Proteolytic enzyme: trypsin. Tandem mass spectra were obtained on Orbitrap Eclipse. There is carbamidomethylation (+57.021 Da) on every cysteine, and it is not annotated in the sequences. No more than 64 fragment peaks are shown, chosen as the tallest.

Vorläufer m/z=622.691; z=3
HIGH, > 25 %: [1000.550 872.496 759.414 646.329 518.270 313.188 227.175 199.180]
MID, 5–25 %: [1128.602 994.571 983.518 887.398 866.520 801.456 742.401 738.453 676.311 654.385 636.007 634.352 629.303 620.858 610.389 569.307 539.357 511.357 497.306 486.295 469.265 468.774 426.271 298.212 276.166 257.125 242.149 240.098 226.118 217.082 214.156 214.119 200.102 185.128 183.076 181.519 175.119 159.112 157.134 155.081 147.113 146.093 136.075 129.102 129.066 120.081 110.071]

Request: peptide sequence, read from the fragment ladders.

Precursor at m/z 622.691 and 3+, hence neutral mass 1865.051 Da.

With water plus a proton (19.018) as the starting point, the y ladder from the C-terminus reads:
y1 175.119: +156.101 = R
y2 276.166: +101.047 = T
y4 518.270: +242.104 = a gap consistent with N + Q
y5 646.329: +128.059 = Q
y6 759.414: +113.085 = L/I
y7 872.496: +113.082 = L/I
y8 1000.550: +128.054 = Q
y9 1128.602: +128.052 = Q
Last y ion to whole peptide (MH+): 737.46 = an unassigned stretch

b series from the N-terminal end, starting value H+ (1.007):
b2 227.175: +226.168 = tentatively L/I + L/I
b3 298.212: +71.037 = A
b4 426.271: +128.059 = Q
b5 539.357: +113.086 = L/I
b6 610.389: +71.032 = A
b7 738.453: +128.064 = Q
b8 866.520: +128.067 = Q
b9 994.571: +128.051 = Q

Result: [226.168 Da]AQLAQQQLLQ[242.104 Da]TR, incomplete where a mass is shown. L is written for L/I.

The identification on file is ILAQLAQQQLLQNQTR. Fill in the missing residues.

226.168 = IL (calculated 226.168)
242.104 = NQ (calculated 242.102)
Its calculated mass is 1865.048 Da, and the precursor gives 1865.051.

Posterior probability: 99%
Fragment ions:
- 175.119: y1
- 276.166: y2
- 518.270: y4
- 646.329: y5
- 759.414: y6
- 872.496: y7
- 1000.550: y8
- 1128.602: y9
- 227.175: b2
- 298.212: b3
- 426.271: b4
- 539.357: b5
- 610.389: b6
- 738.453: b7
- 866.520: b8
- 994.571: b9
- 629.303: y5-17
- 983.518: y8-17
- 199.180: a2
- 511.357: a5
- 157.134: internal-LA-28
- 185.128: internal-LA
- 200.102: internal-AQ
- 214.156: internal-QL-28
- 242.149: internal-QL
- 257.125: internal-QQ
- 313.188: internal-LAQ